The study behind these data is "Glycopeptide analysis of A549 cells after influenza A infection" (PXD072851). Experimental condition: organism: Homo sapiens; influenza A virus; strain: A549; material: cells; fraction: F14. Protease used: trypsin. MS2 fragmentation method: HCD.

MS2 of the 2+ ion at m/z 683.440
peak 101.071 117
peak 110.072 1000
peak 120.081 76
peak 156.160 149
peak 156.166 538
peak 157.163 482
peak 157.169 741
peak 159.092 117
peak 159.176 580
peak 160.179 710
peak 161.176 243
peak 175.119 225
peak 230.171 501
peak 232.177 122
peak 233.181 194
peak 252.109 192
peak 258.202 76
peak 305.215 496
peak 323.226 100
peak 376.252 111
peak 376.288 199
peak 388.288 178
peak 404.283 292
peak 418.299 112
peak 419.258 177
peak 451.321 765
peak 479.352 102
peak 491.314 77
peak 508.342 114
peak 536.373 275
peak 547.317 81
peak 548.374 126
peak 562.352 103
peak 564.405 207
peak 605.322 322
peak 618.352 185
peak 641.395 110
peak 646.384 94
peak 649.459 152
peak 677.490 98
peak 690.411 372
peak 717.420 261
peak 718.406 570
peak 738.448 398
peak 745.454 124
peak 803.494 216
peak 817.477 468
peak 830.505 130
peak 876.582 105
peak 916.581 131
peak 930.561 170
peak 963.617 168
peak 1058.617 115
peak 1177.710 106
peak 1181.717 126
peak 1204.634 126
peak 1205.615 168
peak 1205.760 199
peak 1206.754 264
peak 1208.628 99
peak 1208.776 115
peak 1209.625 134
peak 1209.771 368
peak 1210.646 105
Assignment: (tmtpro)-NALNVVK(tmtpro)
Estimated probability: 0.55
Not ruled out: another sequence or form (0.45)
Ions assigned:
y1: 451.321
y3: 649.459
y5: 876.582
b1: 419.258
b4: 717.420
tag ion: 305.215
Another precursor seems to contribute: (tmtpro)-VSAQILK(tmtpro), charge 2, m/z 683.95; its peaks: b2 491.314, b3 562.352, y2 564.405, y3 677.490, b4 690.411, b5 803.494, b6 916.581, y6 963.617